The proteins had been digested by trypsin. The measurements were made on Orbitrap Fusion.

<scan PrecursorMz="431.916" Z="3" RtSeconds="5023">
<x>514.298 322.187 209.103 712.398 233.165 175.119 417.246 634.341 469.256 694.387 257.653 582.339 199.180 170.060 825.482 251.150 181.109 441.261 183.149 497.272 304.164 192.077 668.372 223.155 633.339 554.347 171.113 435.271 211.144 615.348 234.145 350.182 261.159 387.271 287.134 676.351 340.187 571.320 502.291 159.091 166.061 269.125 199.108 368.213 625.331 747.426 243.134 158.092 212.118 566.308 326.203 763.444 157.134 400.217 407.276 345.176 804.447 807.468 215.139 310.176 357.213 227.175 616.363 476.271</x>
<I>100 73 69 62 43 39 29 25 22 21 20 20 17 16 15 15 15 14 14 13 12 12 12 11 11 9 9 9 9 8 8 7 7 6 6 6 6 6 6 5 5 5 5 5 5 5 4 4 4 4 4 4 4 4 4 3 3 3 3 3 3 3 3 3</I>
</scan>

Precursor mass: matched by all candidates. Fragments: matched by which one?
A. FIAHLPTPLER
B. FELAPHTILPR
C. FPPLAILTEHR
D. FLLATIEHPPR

A, i.e. FIAHLPTPLER. Matched b and y ions by option: 11 for A, 2 for B, 1 for C and 2 for D.

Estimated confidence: 0.99
Peak annotations: 158.092 is y1-NH3 | 171.113 is int(PT-CO) | 175.119 is y1 | 181.109 is int(AH-CO) | 183.149 is int(LP-CO) | 199.108 is int(PT) | 209.103 is int(AH) | 211.144 is int(LP) | 215.139 is int(LE-CO) | 223.155 is int(HL-CO) | 233.165 is a2 | 243.134 is int(LE) | 251.150 is int(HL) | 257.653 is y4(2+) | 261.159 is b2 | 287.134 is y2-NH3 | 304.164 is y2 | 322.187 is int(IAH) | 340.187 is int(PLE) | 400.217 is y3-NH3 | 417.246 is y3 | 435.271 is int(IAHL) | 441.261 is a4 | 469.256 is b4 | 497.272 is y4-NH3 | 514.298 is y4 | 554.347 is a5 | 582.339 is b5 | 615.348 is y5 | 694.387 is y6-H2O | 712.398 is y6 | 807.468 is y7-H2O | 825.482 is y7